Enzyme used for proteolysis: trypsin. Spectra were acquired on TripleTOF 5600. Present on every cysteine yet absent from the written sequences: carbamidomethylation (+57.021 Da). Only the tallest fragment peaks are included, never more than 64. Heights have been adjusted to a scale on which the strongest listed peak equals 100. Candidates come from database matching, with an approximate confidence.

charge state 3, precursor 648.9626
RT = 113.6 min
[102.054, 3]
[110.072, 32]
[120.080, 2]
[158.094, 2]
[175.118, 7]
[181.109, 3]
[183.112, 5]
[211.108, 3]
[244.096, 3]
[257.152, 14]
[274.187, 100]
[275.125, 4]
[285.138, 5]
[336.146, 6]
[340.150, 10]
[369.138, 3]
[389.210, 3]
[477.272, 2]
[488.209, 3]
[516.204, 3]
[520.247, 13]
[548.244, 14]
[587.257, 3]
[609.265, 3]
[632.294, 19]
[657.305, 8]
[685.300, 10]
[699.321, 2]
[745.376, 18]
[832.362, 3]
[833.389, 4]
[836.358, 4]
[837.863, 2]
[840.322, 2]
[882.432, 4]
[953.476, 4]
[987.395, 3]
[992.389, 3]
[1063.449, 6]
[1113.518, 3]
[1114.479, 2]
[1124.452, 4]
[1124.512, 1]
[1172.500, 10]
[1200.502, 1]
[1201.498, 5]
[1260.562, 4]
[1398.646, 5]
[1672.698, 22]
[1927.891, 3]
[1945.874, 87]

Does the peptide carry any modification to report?
Yes, the following: cyclisation to pyroglutamate on the N-terminus.

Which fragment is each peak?
y1 +R 175.118, y2 +V 274.187, y3 +D 389.210, y5 +NE 632.294, y6 +L 745.376, y7 +H 882.432, y8 +A 953.476, y9 +C 1113.518, y10 +F 1260.562, y11++ +H 699.321, b2 +(-17.03)-QV 211.108, b3 +E 340.150, b5 +AH 548.244, b6 +H 685.300, b7 +F 832.362, b8 +C 992.389, b9 +A 1063.449, b10 +H 1200.502, b11++ +L 657.305, b14++ +NED 836.358, y1-NH3 158.094, a2 183.112, a5 520.247, a10 1172.500, internal-HH 275.125, internal-HFCA 516.204, imm. E 102.054, imm. H 110.072, imm. F 120.080

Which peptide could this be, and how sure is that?
1. (-17.03)-QVEAHHFCAHLNEDVR, probability 99%

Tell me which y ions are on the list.
y1, y2, y3, y5, y6, y7, y8, y9, y10 and y11.